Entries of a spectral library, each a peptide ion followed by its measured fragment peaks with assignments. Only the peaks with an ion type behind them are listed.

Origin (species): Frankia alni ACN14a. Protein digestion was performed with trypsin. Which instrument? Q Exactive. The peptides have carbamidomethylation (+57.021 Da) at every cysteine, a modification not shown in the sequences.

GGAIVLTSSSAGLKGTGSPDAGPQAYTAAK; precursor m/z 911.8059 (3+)
271.176	844	y3-H2O
299.171	999	b4
370.245	536	a5
390.234	357	y4
398.240	733	b5
553.298	260	y5
595.293	369	y12(2+)
624.336	204	y6
810.403	220	y17(2+)
849.446	350	y8
906.468	552	y9
977.505	593	y10
1018.005	227	y22(2+)
1061.524	397	y23(2+)
1112.049	776	y24(2+)
1168.597	827	y25(2+)
1189.585	814	y12
1218.135	451	y26(2+)
1333.637	318	y14
1491.710	597	y16
Probability: 0.99

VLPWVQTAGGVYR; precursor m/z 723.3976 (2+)
159.091	80	imm W
175.119	112	y1
185.165	301	a2
213.160	117	b2
256.144	450	internal PW-CO
284.139	999	internal PW
286.154	34	internal WV
338.181	41	y2
383.207	272	internal PWV
494.268	44	y4
511.267	96	internal PWVQ
551.294	209	y5
608.315	42	y11-H2O(2+)
617.322	439	y11(2+)
622.331	206	y6
833.425	65	y8-H2O
834.413	99	y8-NH3
851.437	801	y8
950.506	888	y9
1136.584	251	y10
1233.637	341	y11
Probability: 0.99

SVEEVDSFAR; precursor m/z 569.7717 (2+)
84.045	42	imm E-H2O
102.055	72	imm E
120.081	41	imm F
159.113	999	a2
175.119	195	y1
187.108	377	b2
241.082	53	internal EE-H2O
246.156	58	y2
259.092	91	internal EE
316.150	68	b3
393.227	43	y3
480.257	226	y4
595.283	285	y5
694.352	212	y6
823.395	219	y7
934.430	57	y8-H2O
952.437	389	y8
Probability: 0.99